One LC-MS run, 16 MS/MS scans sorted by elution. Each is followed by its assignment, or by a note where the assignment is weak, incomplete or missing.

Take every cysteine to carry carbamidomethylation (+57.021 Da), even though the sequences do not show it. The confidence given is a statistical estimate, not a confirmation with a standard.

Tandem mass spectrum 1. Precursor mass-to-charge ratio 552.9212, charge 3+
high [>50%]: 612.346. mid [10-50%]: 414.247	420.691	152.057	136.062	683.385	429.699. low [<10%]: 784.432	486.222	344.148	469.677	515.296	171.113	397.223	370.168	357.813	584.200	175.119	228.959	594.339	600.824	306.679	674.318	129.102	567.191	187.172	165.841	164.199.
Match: S[+79.9663]HHAASTTTAPTPAAR
Assignment confidence: high
Assignments: 175.119 is y1, 306.679 is y6++, 344.148 is b3-H3PO4, 397.223 is y4-NH3, 414.247 is y4, 486.222 is b5-H3PO4, 515.296 is y5, 584.200 is b5, 594.339 is y6-H2O, 612.346 is y6, 683.385 is y7, 784.432 is y8

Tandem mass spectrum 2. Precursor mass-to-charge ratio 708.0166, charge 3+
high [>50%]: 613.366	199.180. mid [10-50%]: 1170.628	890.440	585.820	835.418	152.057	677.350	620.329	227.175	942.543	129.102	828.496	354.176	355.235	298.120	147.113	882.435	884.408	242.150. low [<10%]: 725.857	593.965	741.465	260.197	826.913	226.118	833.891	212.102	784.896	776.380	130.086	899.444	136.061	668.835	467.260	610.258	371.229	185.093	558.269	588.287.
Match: LLQTTNNS[+79.9663]PMNSKPQQIK
Assignment confidence: very high
Assignments: 129.102 is y1-H2O, 130.086 is y1-NH3, 147.113 is y1, 199.180 is a2, 226.118 is int. PQ, 227.175 is b2, 242.150 is int. LQ, 260.197 is y2, 354.176 is int. PQQ, 355.235 is b3, 371.229 is y6++, 467.260 is int. PQQI, 558.269 is int. PMNSK, 585.820 is y10++, 613.366 is y5, 620.329 is y11-H3PO4++, 677.350 is y12-H3PO4++, 741.465 is y6, 784.896 is y14-H3PO4++, 828.496 is y7, 833.891 is y14++, 835.418 is y15-H3PO4++, 884.408 is y15++, 899.444 is y16-H3PO4++, 942.543 is y8, 1170.628 is y10

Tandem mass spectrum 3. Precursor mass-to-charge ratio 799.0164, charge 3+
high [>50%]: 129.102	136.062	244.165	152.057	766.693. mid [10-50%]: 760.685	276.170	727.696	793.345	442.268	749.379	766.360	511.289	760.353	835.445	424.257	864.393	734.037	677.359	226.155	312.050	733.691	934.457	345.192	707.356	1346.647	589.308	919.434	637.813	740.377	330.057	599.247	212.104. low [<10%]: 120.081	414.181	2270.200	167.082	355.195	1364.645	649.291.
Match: KFS[+79.9663]GFSAKPNNSGEAPSS[+79.9663]PTPK
Assignment confidence: low
Other candidates: KFSGFS[+79.9663]AKPNNSGEAPSS[+79.9663]PTPK - very low; KFS[+79.9663]GFSAKPNNSGEAPSSPT[+79.9663]PK - very low; KFS[+79.9663]GFSAKPNNSGEAPS[+79.9663]SPTPK - very low
Assignments (first sequence): 120.081 is F immonium, 129.102 is y1-H2O, 226.155 is y2-H2O, 244.165 is y2, 276.170 is b2, 345.192 is b3-H3PO4, 424.257 is y4-H2O, 442.268 is y4, 511.289 is y5-H3PO4, 707.356 is b7-H3PO4, 766.360 is p-H3PO4+++, 766.693 is p-H3PO4+++ 13C, 793.345 is y7, 835.445 is b8-H3PO4, 864.393 is y8, 1364.645 is y14-H3PO4

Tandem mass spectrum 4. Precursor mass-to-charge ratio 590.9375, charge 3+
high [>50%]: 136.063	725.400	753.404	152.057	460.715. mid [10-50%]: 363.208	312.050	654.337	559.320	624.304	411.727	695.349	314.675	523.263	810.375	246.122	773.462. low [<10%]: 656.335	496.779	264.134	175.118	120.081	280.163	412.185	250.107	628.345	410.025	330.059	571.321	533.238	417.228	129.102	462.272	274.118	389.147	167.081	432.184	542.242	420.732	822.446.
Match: YPRPAS[+79.9663]VPPS[+79.9663]PSLSR
Assignment confidence: very high
Assignments: 175.118 is y1, 280.163 is y5++, 314.675 is y6-H3PO4++, 411.727 is y8-H3PO4++, 412.185 is y7++, 417.228 is b3, 460.715 is y8++, 462.272 is y4, 559.320 is y5, 628.345 is y6-H3PO4, 654.337 is b6-H3PO4, 725.400 is y7-H3PO4, 753.404 is b7-H3PO4, 822.446 is y8-H3PO4

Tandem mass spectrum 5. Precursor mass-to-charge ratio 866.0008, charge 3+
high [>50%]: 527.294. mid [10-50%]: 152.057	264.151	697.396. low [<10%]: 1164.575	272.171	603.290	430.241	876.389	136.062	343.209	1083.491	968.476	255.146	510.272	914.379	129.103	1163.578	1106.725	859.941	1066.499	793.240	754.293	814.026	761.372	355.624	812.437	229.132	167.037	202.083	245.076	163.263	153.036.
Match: KSNCLGTDEDS[+79.9663]QDS[+79.9663]SDGIPSAPR
Assignment confidence: low
Other candidates: KSNCLGTDEDS[+79.9663]QDSS[+79.9663]DGIPSAPR - low
Assignments (first sequence): 202.083 is int. SN, 245.076 is int. DE, 255.146 is y2-NH3, 264.151 is y5++, 272.171 is y2, 343.209 is y3, 430.241 is y4, 510.272 is y5-NH3, 527.294 is y5, 603.290 is b5, 697.396 is y7, 761.372 is b7, 812.437 is y8, 876.389 is b8, 968.476 is y10-H3PO4

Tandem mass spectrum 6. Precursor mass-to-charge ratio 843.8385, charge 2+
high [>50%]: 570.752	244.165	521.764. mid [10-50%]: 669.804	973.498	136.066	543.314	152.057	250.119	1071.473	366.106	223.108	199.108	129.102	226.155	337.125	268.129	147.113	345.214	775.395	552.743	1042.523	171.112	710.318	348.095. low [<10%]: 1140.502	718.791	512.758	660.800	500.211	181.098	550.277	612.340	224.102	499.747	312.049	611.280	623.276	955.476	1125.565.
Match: YSPTS[+79.9663]PTYS[+79.9663]PTTPK
Assignment confidence: very high
Assignments: 129.102 is y1-H2O, 147.113 is y1, 171.112 is int. PT-CO, 181.098 is int. PT-H2O, 199.108 is int. PT, 223.108 is a2, 226.155 is y2-H2O, 244.165 is y2, 345.214 is y3, 348.095 is int. PTS[+79.9663]-H2O, 366.106 is int. PTS[+79.9663], 543.314 is y5, 570.752 is y10-H3PO4++, 612.340 is y6-H3PO4, 669.804 is y12-H3PO4++, 710.318 is y6, 718.791 is y12++, 775.395 is y7-H3PO4, 973.498 is y9-H3PO4, 1071.473 is y9, 1140.502 is y10-H3PO4

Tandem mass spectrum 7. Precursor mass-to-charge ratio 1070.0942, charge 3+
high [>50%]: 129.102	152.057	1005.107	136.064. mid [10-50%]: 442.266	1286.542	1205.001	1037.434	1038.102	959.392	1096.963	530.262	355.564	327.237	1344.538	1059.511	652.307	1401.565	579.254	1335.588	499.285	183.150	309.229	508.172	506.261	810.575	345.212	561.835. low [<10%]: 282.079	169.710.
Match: KVVDYS[+79.9663]QFQESDDADEDYGRDS[+79.9663]GPPTK
Assignment confidence: very low
Other candidates: KVVDYSQFQES[+79.9663]DDADEDYGRDS[+79.9663]GPPTK - very low; KVVDY[+79.9663]SQFQESDDADEDYGRDS[+79.9663]GPPTK - very low
Assignments (first sequence): 129.102 is y1-H2O, 309.229 is b3-H2O, 327.237 is b3, 345.212 is y3, 442.266 is b4, 499.285 is y5, 530.262 is y10-H3PO4++, 579.254 is y10++, 1037.434 is p-H3PO4+++, 1059.511 is y10-H3PO4, 1286.542 is b10-H2O, 1401.565 is y12

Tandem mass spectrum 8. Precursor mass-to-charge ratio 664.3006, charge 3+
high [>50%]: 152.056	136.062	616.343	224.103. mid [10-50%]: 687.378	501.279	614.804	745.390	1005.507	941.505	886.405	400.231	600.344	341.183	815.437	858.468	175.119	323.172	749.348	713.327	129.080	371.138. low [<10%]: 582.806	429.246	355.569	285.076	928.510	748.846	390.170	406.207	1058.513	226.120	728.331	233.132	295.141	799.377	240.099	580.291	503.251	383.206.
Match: [-17.0265]-QGSITS[+79.9663]PQANEQSVTPQR
Assignment confidence: moderate
Other candidates: [-17.0265]-QGSIT[+79.9663]SPQANEQSVTPQR - very low; [-17.0265]-QGS[+79.9663]ITSPQANEQSVTPQR - very low
Assignments (first sequence): 175.119 is y1, 383.206 is y3-NH3, 400.231 is y3, 501.279 is y4, 600.344 is y5, 687.378 is y6, 815.437 is y7, 1058.513 is y9

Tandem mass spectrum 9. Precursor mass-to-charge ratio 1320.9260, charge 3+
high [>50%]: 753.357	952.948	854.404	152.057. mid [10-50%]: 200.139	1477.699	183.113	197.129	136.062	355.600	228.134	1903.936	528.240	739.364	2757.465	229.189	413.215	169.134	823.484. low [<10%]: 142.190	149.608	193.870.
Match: QVPVM[+15.9949]QGTGMQGASIQGGSQPGGFS[+79.9663]PGQNQVTPQDHEK
Assignment confidence: low
Assignments: 169.134 is int. VP-CO, 197.129 is int. VP, 200.139 is a2, 228.134 is b2, 413.215 is y3, 528.240 is y4, 739.364 is y13++, 753.357 is y6, 854.404 is y7, 952.948 is y18-H3PO4++, 1477.699 is y13

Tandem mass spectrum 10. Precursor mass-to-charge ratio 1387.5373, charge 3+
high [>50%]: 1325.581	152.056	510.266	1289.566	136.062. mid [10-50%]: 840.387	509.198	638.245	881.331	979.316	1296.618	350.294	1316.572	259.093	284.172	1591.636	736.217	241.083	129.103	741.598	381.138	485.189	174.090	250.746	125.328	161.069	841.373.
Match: [-17.0265]-QAS[+79.9663]EQENEDSMAEAPESNHPEDQETMETISQDPEHK
Assignment confidence: low
Assignments: 129.103 is y1-H2O, 284.172 is y2, 381.138 is b4-H3PO4, 509.198 is b5-H3PO4, 510.266 is y4, 638.245 is b6-H3PO4, 736.217 is b6, 840.387 is y7, 881.331 is b8-H3PO4, 979.316 is b8, 1289.566 is y22++, 1316.572 is y23-NH3++, 1591.636 is y28++

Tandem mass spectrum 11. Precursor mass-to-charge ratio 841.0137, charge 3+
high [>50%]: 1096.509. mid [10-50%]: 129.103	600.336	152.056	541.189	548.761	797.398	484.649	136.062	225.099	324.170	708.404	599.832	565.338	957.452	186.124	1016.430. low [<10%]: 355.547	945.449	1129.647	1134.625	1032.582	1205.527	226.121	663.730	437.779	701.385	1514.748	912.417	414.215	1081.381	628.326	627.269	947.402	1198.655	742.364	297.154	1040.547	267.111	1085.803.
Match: [-17.0265]-QHS[+79.9663]GDHENLMNVPSDKEMFSR
Assignment confidence: high
Assignments: 484.649 is b8++, 541.189 is b9++, 548.761 is y9++, 663.730 is b11++, 797.398 is y6, 912.417 is y7, 1081.381 is b9, 1096.509 is y9

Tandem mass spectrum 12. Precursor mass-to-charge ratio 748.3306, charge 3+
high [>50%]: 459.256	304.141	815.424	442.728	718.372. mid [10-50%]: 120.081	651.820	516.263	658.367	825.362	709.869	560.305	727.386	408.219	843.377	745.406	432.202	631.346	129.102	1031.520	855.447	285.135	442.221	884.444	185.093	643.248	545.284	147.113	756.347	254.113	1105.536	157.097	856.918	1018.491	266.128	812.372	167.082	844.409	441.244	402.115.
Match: S[+79.9663]PHQLLSPSSFS[+79.9663]PSATPSQK
Assignment confidence: very high
Assignments: 120.081 is F immonium, 129.102 is y1-H2O, 147.113 is y1, 157.097 is int. SP-CO, 167.082 is b2-H3PO4, 185.093 is int. SP, 304.141 is b3-H3PO4, 402.115 is b3, 408.219 is y8++, 432.202 is b4-H3PO4, 441.244 is y4-H2O, 442.728 is y9-H3PO4++, 459.256 is y4, 516.263 is y10-H3PO4++, 545.284 is b5-H3PO4, 560.305 is y5, 631.346 is y6, 651.820 is y13-H3PO4++, 658.367 is b6-H3PO4, 718.372 is y7, 745.406 is b7-H3PO4, 756.347 is b6, 815.424 is y8, 825.362 is b7-H2O, 843.377 is b7, 884.444 is y9-H3PO4, 1031.520 is y10-H3PO4

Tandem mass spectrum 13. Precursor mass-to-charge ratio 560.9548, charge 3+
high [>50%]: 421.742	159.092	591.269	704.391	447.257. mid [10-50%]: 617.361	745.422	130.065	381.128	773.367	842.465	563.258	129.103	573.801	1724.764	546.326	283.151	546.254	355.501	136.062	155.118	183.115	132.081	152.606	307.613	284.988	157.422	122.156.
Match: RGS[+79.9663]PLLSWSAVAQTK
Assignment confidence: high
Assignments: 129.103 is y1-H2O, 159.092 is W immonium, 283.151 is b3-H3PO4, 381.128 is b3, 447.257 is y4, 546.326 is y5, 591.269 is b5, 617.361 is y6, 704.391 is y7, 773.367 is b7-H2O

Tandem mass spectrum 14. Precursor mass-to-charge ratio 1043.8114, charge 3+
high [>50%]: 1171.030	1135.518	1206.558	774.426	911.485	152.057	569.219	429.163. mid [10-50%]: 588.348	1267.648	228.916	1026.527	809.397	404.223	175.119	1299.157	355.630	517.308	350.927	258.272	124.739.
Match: ETDTSALAAGSSQEVT[+79.9663]YAQLDHWALTQR
Assignment confidence: very low
Other candidates: ETDTSALAAGSS[+79.9663]QEVTYAQLDHWALTQR - very low; ETDTSALAAGS[+79.9663]SQEVTYAQLDHWALTQR - very low; ETDTSALAAGSSQEVTY[+79.9663]AQLDHWALTQR - very low
Assignments (first sequence): 175.119 is y1, 404.223 is y3, 429.163 is b4-H2O, 517.308 is y4, 588.348 is y5, 774.426 is y6, 911.485 is y7, 1026.527 is y8, 1135.518 is y19++, 1171.030 is y20++, 1206.558 is y21++, 1267.648 is y10

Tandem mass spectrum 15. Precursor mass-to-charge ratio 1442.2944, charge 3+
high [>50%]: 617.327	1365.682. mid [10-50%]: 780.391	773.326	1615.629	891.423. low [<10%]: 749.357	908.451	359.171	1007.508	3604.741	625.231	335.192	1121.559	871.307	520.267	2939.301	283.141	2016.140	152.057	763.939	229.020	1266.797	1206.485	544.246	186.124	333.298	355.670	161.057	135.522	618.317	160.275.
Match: VRS[+79.9663]SDMDQQEDMISGVENSNVSENDIPFNVQYPGQTSK
Assignment confidence: low
Other candidates: VRSS[+79.9663]DMDQQEDMISGVENSNVSENDIPFNVQYPGQTSK - very low
Assignments (first sequence): 283.141 is int. PGQ, 335.192 is y3, 359.171 is int. PFN, 520.267 is y5, 617.327 is y6, 625.231 is b5, 773.326 is b7-H3PO4, 780.391 is y7, 871.307 is b7, 891.423 is y8-NH3, 908.451 is y8, 1007.508 is y9, 1121.559 is y10, 1365.682 is y12, 1615.629 is b13

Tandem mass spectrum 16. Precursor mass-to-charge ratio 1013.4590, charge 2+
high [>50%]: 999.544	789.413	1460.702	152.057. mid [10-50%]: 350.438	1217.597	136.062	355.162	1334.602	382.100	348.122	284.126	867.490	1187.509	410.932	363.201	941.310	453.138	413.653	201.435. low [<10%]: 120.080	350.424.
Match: S[+79.9663]VDAIGGESMPIPTIDTSR
Assignment confidence: high
Assignments: 284.126 is b3-H3PO4, 348.122 is int. ESM, 355.162 is b4-H3PO4, 363.201 is y3, 382.100 is b3, 453.138 is b4, 789.413 is y7, 999.544 is y9, 1217.597 is y11, 1460.702 is y14

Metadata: The sample material stems from Homo sapiens. Recorded for this sample: strain: Nalm-6; material: leukaemia cells isolated from co-culture; health: acute lymphoblastic leukaemia; medium: RPMI 1640 with 10% FBS; extract: phosphopeptides (TiO2 enrichment). The protease used was trypsin. Acquisition instrument: Q Exactive.